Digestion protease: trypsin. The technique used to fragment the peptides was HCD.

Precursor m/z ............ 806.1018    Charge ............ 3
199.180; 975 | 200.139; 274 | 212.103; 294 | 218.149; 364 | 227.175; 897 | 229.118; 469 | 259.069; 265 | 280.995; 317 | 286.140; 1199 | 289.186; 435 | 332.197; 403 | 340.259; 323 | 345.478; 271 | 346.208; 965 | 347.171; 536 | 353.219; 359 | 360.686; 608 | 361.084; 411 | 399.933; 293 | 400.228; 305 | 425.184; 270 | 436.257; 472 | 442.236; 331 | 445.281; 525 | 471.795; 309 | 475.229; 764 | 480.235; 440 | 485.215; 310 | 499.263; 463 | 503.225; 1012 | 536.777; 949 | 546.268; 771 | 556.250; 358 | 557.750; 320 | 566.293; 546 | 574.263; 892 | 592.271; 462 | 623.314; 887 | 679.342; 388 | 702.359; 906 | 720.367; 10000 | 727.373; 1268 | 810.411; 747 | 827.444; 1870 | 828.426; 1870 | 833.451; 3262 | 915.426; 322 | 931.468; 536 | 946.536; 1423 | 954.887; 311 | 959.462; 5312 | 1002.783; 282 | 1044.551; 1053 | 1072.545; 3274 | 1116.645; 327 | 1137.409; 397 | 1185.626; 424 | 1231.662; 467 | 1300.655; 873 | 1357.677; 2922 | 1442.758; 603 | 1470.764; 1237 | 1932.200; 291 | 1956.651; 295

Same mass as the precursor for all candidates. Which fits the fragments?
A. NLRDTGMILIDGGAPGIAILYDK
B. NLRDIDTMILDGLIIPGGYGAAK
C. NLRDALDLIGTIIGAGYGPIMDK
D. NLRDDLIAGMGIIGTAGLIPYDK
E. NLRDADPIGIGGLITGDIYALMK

Option B: NLRDIDTMILDGLIIPGGYGAAK. How many b and y ions does each candidate match? 1 for A, 23 for B, 1 for C, 2 for D and 1 for E.

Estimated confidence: very high, 99%
Fragment matches: y2 = 218.149, y3 = 289.186, y4 = 346.208, y6 = 566.293, y7 = 623.314, y8 = 720.367, y8(2+) = 360.686, y9 = 833.451, y10 = 946.536, y12 = 1116.645, y13 = 1231.662, b4 = 499.263, b6 = 727.373, b7 = 828.426, b8 = 959.462, b8(2+) = 480.235, b9 = 1072.545, b9(2+) = 536.777, b10 = 1185.626, b11 = 1300.655, b12 = 1357.677, b12(2+) = 679.342, b13 = 1470.764, b7-18 = 810.411, a2 = 200.139, a8 = 931.468, a9 = 1044.551, a13 = 1442.758, int IL-28 = 199.180, int PGG = 212.103, int IL = 227.175, int DI = 229.118, int LDG = 286.140, int LII = 340.259, int PGGYGA = 503.225